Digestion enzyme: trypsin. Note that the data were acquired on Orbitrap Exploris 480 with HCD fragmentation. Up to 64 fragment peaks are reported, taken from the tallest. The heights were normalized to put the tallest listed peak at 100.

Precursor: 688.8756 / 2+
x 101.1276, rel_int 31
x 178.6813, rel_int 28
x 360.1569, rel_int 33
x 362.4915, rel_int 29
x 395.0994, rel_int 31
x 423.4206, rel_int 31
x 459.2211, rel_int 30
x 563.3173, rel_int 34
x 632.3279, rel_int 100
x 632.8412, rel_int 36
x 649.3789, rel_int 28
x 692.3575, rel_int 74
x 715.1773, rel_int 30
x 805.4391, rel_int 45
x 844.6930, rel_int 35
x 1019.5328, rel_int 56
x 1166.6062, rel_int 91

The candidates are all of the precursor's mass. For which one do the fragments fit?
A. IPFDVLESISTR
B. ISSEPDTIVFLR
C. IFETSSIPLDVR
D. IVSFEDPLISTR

Answer A: IPFDVLESISTR. b and y ions matched in the spectrum: 6 for A, 1 for B, 1 for C and 1 for D.

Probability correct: 0.99
Ion assignments:
| m/z | ion |
|---|---|
| 360.1569 | PFD internal |
| 459.2211 | PFDV internal |
| 563.3173 | y_5 |
| 632.3279 | y_11 2+ |
| 692.3575 | y_6 |
| 805.4391 | y_7 |
| 1019.5328 | y_9 |
| 1166.6062 | y_10 |